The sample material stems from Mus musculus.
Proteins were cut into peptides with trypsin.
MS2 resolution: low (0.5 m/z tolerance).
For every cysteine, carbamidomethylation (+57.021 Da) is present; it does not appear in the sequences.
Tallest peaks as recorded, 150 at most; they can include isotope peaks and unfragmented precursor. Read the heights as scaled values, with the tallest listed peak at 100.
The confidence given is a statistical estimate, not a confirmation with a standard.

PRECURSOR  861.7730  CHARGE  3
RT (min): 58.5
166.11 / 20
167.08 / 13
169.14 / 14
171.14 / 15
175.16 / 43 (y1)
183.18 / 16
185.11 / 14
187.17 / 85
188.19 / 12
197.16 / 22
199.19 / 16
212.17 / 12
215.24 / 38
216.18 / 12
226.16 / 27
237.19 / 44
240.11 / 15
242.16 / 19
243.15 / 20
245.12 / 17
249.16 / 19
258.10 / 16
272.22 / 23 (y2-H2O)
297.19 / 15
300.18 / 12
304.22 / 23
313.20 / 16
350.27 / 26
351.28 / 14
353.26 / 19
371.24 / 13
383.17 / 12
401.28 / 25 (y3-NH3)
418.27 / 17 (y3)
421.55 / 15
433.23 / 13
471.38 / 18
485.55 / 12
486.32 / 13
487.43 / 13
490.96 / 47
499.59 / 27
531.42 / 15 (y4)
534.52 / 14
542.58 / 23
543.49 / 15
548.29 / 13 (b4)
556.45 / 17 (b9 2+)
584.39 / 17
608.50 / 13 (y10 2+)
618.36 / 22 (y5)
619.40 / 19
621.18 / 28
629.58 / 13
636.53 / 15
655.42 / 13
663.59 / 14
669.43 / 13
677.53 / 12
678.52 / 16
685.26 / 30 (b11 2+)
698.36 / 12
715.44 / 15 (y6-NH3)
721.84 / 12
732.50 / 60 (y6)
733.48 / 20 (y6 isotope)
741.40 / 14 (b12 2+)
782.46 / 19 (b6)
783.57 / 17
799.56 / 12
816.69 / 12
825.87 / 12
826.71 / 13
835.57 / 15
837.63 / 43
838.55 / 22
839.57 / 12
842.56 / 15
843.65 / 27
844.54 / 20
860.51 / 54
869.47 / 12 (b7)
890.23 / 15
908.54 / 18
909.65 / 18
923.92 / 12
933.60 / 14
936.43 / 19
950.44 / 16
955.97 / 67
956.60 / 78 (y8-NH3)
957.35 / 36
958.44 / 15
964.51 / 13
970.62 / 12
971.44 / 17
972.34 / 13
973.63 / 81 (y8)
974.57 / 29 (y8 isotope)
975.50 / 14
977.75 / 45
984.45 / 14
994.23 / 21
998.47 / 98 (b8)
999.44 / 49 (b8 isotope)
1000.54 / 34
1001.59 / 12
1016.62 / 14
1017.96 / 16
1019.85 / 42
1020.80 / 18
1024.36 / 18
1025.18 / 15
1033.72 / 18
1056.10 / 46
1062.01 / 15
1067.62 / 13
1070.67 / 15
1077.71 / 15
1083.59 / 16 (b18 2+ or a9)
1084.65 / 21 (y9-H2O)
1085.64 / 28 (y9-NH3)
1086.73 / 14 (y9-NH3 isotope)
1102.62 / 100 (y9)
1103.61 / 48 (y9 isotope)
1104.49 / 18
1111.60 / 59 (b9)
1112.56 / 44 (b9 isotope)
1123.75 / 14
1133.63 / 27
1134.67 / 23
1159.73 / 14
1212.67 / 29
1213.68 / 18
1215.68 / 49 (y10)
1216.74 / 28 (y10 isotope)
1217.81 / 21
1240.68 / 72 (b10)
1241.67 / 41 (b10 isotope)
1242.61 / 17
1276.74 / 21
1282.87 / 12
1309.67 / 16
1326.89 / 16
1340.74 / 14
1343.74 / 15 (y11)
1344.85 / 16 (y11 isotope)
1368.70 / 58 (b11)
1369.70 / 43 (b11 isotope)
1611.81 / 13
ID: YLDRFSSELEQIELQNSIKDR [near certain, 99%]
Modifications: none
Molecular formula: C112H179N31O39
Monoisotopic mass: 2582.2976 Da
Mass error: -0.2 ppm
Share of listed intensity explained: 38%
Cleavages seen: 14 of 20
Neutral mass: 2582.297 Da